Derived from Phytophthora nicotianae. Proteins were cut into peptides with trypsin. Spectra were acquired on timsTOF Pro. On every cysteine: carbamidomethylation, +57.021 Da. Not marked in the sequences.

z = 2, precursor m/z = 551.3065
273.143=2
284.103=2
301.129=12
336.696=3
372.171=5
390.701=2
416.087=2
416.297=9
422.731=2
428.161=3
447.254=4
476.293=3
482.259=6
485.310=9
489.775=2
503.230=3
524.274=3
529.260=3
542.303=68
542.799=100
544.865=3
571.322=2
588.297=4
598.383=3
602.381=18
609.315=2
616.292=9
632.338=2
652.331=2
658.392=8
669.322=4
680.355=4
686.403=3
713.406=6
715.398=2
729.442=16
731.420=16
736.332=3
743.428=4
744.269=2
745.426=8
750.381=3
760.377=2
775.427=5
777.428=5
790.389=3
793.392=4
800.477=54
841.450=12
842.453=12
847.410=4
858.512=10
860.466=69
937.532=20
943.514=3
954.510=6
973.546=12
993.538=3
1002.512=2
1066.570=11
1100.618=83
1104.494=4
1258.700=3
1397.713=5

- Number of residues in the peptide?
  It has 8 residues.

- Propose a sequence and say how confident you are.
  QLEEWLKR
Certainty: very strong, 99%

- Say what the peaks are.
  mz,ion
542.80,p-NH3²⁺
860.47,y6
542.30,p-H2O²⁺
602.38,y4
731.42,y5
973.55,y7
842.45,y6-H2O
416.30,y3
713.41,y5-H2O

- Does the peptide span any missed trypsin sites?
  1 (after K7).

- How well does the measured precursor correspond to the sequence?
  A theoretical m/z of 551.3062 puts the error at +0.5 ppm.

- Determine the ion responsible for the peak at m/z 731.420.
  m/z 731.420 corresponds to y5, i.e. the last 5 residues (EWLKR), charge 1+.

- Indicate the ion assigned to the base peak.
  The signal at m/z 542.799 corresponds to p-NH3²⁺, namely the whole peptide after loss of ammonia.